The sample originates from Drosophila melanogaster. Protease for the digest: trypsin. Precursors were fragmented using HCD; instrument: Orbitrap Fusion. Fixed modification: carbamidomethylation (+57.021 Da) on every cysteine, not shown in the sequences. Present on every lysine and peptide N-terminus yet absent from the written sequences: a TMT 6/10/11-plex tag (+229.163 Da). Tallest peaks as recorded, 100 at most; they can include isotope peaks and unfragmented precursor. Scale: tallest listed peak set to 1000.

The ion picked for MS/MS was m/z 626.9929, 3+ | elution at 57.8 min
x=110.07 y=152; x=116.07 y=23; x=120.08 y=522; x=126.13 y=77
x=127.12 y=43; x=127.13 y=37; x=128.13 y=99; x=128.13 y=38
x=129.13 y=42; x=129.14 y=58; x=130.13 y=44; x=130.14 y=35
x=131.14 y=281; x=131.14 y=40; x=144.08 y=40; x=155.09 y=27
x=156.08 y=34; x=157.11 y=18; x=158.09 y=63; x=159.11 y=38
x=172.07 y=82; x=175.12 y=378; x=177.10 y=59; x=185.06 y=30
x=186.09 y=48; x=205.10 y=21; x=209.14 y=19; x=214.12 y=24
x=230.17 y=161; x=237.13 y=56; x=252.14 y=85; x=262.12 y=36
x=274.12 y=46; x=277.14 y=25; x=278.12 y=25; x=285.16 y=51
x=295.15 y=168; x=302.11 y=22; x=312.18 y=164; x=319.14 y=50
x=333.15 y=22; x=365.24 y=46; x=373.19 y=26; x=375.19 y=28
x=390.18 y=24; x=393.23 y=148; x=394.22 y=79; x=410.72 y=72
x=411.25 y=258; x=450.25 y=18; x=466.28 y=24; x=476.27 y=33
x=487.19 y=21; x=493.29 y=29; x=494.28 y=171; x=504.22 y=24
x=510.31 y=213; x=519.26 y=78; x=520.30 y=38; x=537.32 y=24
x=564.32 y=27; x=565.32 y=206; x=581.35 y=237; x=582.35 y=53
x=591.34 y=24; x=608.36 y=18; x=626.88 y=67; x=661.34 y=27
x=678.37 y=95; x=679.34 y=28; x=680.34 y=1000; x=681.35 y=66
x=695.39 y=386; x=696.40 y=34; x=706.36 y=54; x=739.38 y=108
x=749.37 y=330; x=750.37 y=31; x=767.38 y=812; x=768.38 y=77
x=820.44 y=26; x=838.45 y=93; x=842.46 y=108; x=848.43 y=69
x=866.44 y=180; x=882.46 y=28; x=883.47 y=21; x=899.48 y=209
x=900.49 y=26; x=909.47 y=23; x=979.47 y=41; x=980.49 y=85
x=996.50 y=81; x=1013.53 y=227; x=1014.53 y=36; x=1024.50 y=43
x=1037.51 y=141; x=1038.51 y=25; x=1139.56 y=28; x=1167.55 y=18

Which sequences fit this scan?
YTADSVNGFNAVVHR
Assignment confidence: confident, 99%
Runners-up: none

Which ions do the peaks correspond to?
imm H = 110.07; imm F = 120.08; tag reporter = 126.13; tag reporter = 127.12; tag reporter = 127.13; tag reporter = 128.13; tag reporter = 128.13; tag reporter = 129.13; tag reporter = 129.14; tag reporter = 130.13; tag reporter = 130.14; tag reporter = 131.14; tag reporter = 131.14; internal NG-CO = 144.08; y1-H2O+ = 157.11; y1-NH3+ = 158.09; internal NG = 172.07; y1+ = 175.12; internal GF-CO = 177.10; internal NA = 186.09; internal GF = 205.10; internal VH-CO = 209.14; internal VN = 214.12; tag ion = 230.17; internal VH = 237.13; internal FN = 262.12; internal NAV = 285.16; y2-NH3+ = 295.15; y2+ = 312.18; internal NGF = 319.14; internal FNA = 333.15; a1+ = 365.24; internal GFNA = 390.18; b1+ = 393.23; y3-NH3+ = 394.22; y3+ = 411.25; a2+ = 466.28; b2-H2O+ = 476.27; y4-NH3+ = 493.29; b2+ = 494.28; y4+ = 510.31; a3+ = 537.32; y5-NH3+ = 564.32; b3+ = 565.32; y5+ = 581.35; y6-NH3+ = 678.37; b4+ = 680.34; b4+ 13C = 681.35; y6+ = 695.39; y6+ 13C = 696.40; a5+ = 739.38; b5-H2O+ = 749.37; b5-H2O+ 13C = 750.37; b5+ = 767.38; b5+ 13C = 768.38; a6+ = 838.45; y7+ = 842.46; b6-H2O+ = 848.43; b6+ = 866.44; y8-NH3+ = 882.46; y8+ = 899.48; y8+ 13C = 900.49; b7+ = 980.49; y9-NH3+ = 996.50; y9+ = 1013.53; y9+ 13C = 1014.53; b8+ = 1037.51; b8+ 13C = 1038.51; b9-NH3+ = 1167.55

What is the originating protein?
Ccp84Ac (Ccp84Ac, O97060), residues 109 to 123.

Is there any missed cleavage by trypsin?
No missed cleavages.

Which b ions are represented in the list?
b1, b2, b3, b4, b5, b6, b7 and b8.

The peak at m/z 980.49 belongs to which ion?
That peak, m/z 980.49, is b7+: the first 7 residues (YTADSVN), charge 1+.